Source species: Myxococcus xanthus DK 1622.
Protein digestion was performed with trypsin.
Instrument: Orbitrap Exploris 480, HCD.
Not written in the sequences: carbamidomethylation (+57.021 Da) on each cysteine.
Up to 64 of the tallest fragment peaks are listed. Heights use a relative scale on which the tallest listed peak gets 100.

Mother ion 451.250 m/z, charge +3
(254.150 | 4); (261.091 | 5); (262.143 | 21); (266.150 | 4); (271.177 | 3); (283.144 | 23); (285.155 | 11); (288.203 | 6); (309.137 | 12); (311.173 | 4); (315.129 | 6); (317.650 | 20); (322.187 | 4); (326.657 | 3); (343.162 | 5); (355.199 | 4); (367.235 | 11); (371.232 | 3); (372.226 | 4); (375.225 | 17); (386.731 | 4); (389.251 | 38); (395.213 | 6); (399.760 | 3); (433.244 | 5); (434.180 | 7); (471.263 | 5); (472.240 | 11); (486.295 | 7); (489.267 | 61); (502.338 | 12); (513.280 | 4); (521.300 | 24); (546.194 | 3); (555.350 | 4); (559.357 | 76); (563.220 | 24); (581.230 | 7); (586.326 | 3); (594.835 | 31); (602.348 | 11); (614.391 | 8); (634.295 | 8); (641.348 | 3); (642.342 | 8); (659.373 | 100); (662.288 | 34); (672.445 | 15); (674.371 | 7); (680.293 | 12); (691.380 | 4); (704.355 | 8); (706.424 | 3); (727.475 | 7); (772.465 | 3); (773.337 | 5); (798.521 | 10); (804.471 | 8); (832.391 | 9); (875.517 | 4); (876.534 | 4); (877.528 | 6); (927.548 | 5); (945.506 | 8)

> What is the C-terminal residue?
Arginine, i.e. R.

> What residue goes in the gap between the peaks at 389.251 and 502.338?
Delta = 113.087; match: leucine or isoleucine (L/I) (residue mass 113.084).

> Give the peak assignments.
288.203 y2+ +LR; 389.251 y3+ +T; 502.338 y4+ +I; 559.357 y5+ +G; 672.445 y6+ +I; 315.129 b3+ +EQG; 581.230 b5+ +HE; 680.293 b6+ +V; 271.177 y2-NH3+; 372.226 y3-NH3+; 434.180 b4-H2O+; 563.220 b5-H2O+; 662.288 b6-H2O+; 832.391 b8-H2O+

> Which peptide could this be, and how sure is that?
EQGHEVIGITLR
Match confidence: firm

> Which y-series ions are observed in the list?
y2, y3, y4, y5 and y6.